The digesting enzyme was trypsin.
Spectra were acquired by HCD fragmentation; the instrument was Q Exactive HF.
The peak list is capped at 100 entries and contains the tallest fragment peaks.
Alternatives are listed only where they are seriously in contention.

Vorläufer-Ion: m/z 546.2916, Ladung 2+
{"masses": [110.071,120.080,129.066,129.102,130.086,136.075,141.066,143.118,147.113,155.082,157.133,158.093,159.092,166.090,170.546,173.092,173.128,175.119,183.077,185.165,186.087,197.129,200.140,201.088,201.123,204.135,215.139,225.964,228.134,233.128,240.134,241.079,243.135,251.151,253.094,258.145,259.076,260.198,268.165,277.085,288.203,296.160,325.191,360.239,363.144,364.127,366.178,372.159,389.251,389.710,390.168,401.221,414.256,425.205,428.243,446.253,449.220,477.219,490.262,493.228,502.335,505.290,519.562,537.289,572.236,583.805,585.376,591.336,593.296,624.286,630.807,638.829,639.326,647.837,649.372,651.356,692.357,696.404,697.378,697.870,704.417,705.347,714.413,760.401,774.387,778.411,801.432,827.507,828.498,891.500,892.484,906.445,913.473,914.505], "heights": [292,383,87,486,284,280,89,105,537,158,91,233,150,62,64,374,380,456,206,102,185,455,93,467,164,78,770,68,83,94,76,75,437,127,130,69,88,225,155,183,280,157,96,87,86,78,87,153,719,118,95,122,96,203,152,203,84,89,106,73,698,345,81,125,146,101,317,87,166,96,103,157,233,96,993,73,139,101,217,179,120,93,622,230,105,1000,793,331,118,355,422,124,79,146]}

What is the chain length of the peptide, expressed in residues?
9 residues.

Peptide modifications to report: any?
Yes. Mods: oxidation on M5.

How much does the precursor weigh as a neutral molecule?
1090.569 Da, i.e. (m/z − 1.00728) × 2.

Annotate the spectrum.
175.12	y1 +R
288.20	y2 +L
389.25	y3 +T
502.34	y4 +I
649.37	y5 +M[Oxidation]
325.19	y5^2
778.41	y6 +E
389.71	y6^2
891.50	y7 +L
446.25	y7^2
201.09	b2 +EA
158.09	y1-NH3
585.38	y5-CH4SO
714.41	y6-CH4SO
760.40	y6-H2O
414.26	y7-CH4SO^2
183.08	b2-H2O
296.16	b3-H2O
425.21	b4-H2O
572.24	b5-H2O
173.09	a2
537.29	precursor-H2O^2
372.16	int. LEM[Oxidation]-H2O
390.17	int. LEM[Oxidation]

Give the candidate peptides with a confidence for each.
* EALEM[Oxidation]ITLR 0.99

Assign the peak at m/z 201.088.
You are looking at b2 at m/z 201.088, which corresponds to the first 2 residues (EA), charge 1+.

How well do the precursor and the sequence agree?
The computed m/z is 546.2919; the error is therefore -0.5 ppm.